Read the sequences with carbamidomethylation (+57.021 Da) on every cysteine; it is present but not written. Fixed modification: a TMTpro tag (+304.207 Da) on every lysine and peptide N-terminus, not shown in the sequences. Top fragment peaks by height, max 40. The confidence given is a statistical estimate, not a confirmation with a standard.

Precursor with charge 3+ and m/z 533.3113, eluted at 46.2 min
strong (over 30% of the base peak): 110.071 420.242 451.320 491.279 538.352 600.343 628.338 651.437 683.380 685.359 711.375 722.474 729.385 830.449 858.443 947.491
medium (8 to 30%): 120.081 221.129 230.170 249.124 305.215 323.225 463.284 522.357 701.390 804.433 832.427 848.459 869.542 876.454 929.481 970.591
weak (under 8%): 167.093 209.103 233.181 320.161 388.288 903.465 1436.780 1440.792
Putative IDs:
1. DAHTFALSK, almost certain
PTMs: only the fixed ones
Chemical formula: C60[13C]14H118N14[15N]4O20
Calculated mass: 1596.9121 Da
Mass error: -0.0 ppm
Share of listed intensity explained: 85%
Peak labels: 628.338 [b3]; 110.071 [imm. H]; 538.352 [y2]; 711.375 [b4-H2O]; 729.385 [b4]; 491.279 [b2]; 651.437 [y3]; 722.474 [y4]; 600.343 [a3]; 420.242 [b1]; 451.320 [y1]; 947.491 [b6]; 858.443 [b5-H2O]; 869.542 [y5]; 876.454 [b5]; 701.390 [a4]; 120.081 [imm. F]; 929.481 [b6-H2O]; 848.459 [a5]; 221.129 [int. TF-CO]; 305.215 [intact tag]; 970.591 [y6]; 463.284 [a2]; 249.124 [int. TF]; 209.103 [int. AH]; 320.161 [int. TFA]

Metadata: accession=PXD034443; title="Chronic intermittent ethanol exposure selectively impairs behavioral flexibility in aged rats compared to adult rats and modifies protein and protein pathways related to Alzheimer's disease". The analysed material came from Rattus norvegicus. The sample: material: hippocampus; time: aged (70 weeks old at start); tmt mix: ethanol gavage and water gavage rats; fraction: 7. The enzyme used for digestion was trypsin. The measurements were made on Q Exactive HF.